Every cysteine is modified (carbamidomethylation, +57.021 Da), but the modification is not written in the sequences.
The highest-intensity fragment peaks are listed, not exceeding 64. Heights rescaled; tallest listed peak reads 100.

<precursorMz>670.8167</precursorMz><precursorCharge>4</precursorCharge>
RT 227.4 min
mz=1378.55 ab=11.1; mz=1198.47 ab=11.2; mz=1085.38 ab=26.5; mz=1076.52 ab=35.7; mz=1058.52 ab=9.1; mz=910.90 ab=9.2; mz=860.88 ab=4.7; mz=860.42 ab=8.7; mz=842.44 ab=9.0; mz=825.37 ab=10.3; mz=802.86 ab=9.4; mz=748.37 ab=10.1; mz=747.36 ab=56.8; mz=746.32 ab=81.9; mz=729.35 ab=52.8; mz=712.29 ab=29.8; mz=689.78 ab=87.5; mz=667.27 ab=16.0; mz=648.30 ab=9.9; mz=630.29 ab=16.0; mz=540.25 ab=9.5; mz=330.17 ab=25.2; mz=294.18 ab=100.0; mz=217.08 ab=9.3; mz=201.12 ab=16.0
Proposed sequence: EGDKFAVLTDILGDEDHLGDMDFK
Confidence: 0.90
Also possible: none in contention
Calculated mass: 2679.2374 Da
Mass error: +0.1 ppm
Intensity explained: 86%
Cleavages seen: 10 of 23
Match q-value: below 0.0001
Protein: Polyribonucleotide nucleotidyltransferase (pnp, Q88DW0)
Neutral mass: 2679.238 Da
Order not fixed by the main ion series: E1-A6, T9-D10, G13-H17, G19-D20, M21-D22, F23-K24
Assignments:
294.18  y2
689.78  y12²⁺
746.32  y13²⁺
747.36  b7
729.35  b7-H2O
1076.52  b10
712.29  y6
330.17  internal-LTD
630.29  b6-H2O
1378.55  y12
825.37  y7
648.30  b6
540.25  y4
802.86  y14²⁺
217.08  internal-TD
910.90  y16²⁺
1058.52  b10-H2O
842.44  b8-H2O

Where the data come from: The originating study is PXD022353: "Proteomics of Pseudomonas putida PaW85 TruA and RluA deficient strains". Species: Pseudomonas putida KT2440. Conditions of this sample: strain: PaW85 (KT2440 isogenic); material: whole cells; genotype: wild type; medium: M9 glucose + casamino acids; time: mid-log phase. The proteins underwent trypsin digestion. For these measurements the instrument was LTQ Orbitrap XL.